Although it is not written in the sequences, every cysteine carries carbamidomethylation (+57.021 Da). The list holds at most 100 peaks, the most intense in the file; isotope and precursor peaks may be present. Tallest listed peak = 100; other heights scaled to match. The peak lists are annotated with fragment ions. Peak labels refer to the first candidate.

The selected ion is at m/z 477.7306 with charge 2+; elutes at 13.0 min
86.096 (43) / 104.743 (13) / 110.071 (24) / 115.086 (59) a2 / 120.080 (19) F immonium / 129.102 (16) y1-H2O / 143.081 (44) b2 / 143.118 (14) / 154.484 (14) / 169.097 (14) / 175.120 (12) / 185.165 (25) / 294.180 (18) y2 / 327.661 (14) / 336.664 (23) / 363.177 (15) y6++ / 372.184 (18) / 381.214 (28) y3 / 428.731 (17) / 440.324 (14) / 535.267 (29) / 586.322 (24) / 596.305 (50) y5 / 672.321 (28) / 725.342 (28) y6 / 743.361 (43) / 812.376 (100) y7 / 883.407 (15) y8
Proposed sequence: AASENTSFK
Match probability: 0.99
Theoretical neutral mass: 953.4454 Da | Precursor error: +1.3 ppm | Matched intensity: 51% | Bond coverage: 6 of 8 | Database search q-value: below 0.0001 | Protein: Alanine--tRNA ligase (TGME49_219540, S8EMZ1) | Order taken from the database: N5-T6, F8-K9

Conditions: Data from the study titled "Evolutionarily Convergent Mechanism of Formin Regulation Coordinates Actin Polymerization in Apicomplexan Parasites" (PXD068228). The sample derives from Toxoplasma gondii ME49. Recorded for this sample: strain: ME49; extract: in-gel tryptic digest. Enzyme: trypsin. The mass spectrometer used for acquisition was Orbitrap Eclipse.